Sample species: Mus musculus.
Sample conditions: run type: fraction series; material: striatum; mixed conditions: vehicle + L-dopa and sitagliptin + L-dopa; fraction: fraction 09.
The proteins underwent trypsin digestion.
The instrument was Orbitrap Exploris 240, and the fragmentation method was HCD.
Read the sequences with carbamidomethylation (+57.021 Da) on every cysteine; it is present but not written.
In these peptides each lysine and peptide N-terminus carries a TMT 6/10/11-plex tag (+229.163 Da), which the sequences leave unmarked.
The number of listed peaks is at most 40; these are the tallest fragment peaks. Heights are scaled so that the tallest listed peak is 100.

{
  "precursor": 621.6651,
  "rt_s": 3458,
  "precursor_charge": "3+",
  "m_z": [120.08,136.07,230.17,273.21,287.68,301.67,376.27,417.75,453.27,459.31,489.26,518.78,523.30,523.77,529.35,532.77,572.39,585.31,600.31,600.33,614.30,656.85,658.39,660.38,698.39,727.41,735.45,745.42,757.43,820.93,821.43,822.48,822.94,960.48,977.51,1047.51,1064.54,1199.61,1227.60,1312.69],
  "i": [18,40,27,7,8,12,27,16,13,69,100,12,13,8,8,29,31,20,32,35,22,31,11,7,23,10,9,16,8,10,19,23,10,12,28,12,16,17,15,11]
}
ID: SREIFDSYIM[Oxidation]K (prob. 0.99)
Modifications: oxidation on M10 | Elemental formula: C78[13C]8H137N17[15N]2O24S | Theoretical neutral mass: 1862.0014 Da | Mass error: -15.0 ppm | Intensity explained: 73% | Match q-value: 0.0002 | From protein: Beta-adrenergic receptor kinase 1 (Grk2, Q99MK8) | Protein positions: 105-115 | Protein's organism: Mus musculus | Neutral mass: 1861.973 Da
Annotated peaks:
- immonium F, 120.08
- immonium Y, 136.07
- intact tag, 230.17
- b3++, 301.67
- y1, 376.27
- y2-CH4SO, 459.31
- b6++, 489.26
- y2, 523.30
- b7-H2O++, 523.77
- b7++, 532.77
- y3-CH4SO, 572.39
- b3-NH3, 585.31
- p-CH4SO+++, 600.33
- b8++, 614.30
- b4-NH3, 698.39
- y4-CH4SO, 735.45
- y5-CH4SO, 822.48
- b6-NH3, 960.48
- b6, 977.51
- b7-NH3, 1047.51
- b7, 1064.54
- a8, 1199.61
- b8, 1227.60